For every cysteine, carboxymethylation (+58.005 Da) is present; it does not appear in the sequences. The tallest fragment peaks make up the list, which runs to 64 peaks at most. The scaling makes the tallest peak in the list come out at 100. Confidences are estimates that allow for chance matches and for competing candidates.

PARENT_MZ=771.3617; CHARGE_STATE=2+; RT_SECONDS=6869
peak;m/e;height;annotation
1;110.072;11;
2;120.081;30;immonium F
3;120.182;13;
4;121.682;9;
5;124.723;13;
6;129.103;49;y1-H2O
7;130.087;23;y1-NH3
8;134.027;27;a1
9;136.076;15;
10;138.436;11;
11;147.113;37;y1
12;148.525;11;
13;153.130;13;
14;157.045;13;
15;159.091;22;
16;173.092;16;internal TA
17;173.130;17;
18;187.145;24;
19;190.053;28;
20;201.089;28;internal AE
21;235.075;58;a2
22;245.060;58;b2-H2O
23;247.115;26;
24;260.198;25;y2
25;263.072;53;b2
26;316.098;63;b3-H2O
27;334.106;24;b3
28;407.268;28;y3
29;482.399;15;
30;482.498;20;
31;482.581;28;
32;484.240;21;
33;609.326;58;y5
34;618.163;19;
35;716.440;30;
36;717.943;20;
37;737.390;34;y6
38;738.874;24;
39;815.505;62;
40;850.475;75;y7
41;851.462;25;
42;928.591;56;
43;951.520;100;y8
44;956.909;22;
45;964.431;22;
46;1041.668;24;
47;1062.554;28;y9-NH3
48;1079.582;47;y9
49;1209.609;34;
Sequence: CTAEQTLQSDFLK, almost certain, 99%
Modified residues: only the fixed ones; Explained intensity: 57%; Cleavages seen: 10 of 12; Protein match: Cyclin-dependent kinase 12 (CDK12, Q9NYV4); Protein's organism: Homo sapiens

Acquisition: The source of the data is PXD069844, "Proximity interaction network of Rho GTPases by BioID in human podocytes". Taxon: Homo sapiens. The sample: material: immortalized podocytes, streptavidin pulldown; treatment: BioID bait Rac1; genotype: wild type. Digestion: trypsin. Instrument for these spectra: Orbitrap Fusion.